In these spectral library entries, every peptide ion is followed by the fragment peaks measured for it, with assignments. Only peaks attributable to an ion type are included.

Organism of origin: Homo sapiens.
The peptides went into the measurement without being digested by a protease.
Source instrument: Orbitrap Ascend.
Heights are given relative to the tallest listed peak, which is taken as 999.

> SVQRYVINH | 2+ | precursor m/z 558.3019
{110.071, 77} <imm(H)>
{136.076, 21} <imm(Y)>
{156.077, 127} <y(1)>
{159.113, 20} <a(2)>
{252.110, 22} <y(2)-H2O>
{253.094, 28} <y(2)-NH3>
{270.120, 60} <y(2)>
{383.205, 11} <y(3)>
{465.252, 14} <y(7)²⁺>
{471.268, 12} <b(4)>
{549.297, 32} <precursor-H2O²⁺>
{705.402, 24} <a(6)>
{733.401, 82} <b(6)>
{818.489, 44} <a(7)>
{846.483, 152} <b(7)>
{929.498, 19} <y(7)>
{932.533, 17} <a(8)>
{960.526, 286} <b(8)>
{1115.597, 999} <precursor>
Probability correct: 99%

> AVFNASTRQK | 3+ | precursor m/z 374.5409
{120.081, 999} <imm(F)>
{129.102, 686} <y(1)-H2O>
{130.086, 274} <y(1)-NH3>
{143.118, 765} <a(2)>
{147.113, 252} <y(1)>
{345.697, 98} <y(6)²⁺>
{394.207, 89} <y(7)-NH3²⁺>
{402.721, 249} <y(7)²⁺>
{467.739, 147} <y(8)-NH3²⁺>
{532.321, 133} <y(4)>
{619.353, 434} <y(5)>
{673.365, 94} <y(6)-NH3>
{690.389, 806} <y(6)>
{787.406, 133} <y(7)-NH3>
{804.435, 518} <y(7)>
{951.503, 598} <y(8)>
Probability correct: 99%